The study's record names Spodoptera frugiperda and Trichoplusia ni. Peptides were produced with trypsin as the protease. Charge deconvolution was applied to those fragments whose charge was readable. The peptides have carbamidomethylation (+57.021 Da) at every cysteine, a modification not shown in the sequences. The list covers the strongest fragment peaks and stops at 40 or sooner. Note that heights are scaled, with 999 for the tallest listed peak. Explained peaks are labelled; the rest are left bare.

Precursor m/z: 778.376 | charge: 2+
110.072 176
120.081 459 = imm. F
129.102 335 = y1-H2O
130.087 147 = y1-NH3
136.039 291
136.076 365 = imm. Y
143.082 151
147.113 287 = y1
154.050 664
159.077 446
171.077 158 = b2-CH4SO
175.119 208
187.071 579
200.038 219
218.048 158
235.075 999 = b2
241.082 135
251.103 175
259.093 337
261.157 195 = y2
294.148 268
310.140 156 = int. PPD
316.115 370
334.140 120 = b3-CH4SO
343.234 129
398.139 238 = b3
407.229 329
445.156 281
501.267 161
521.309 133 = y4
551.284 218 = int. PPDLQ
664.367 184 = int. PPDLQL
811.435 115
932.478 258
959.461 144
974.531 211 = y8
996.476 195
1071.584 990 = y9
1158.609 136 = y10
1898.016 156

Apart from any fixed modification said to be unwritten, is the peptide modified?
Yes, it is modified: oxidation on M2.

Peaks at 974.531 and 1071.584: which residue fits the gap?
The spacing of 97.053 matches proline (P), whose residue mass is 97.053.

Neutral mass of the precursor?
Evaluating 2 × (m/z − 1.00728) gives 1554.737 Da.

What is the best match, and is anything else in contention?
SM[Oxidation]YSPPDLQLFNK (confidence 0.99)

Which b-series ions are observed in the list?
b2 and b3.

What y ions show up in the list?
y1, y2, y4, y8, y9 and y10.

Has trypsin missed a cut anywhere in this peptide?
Zero.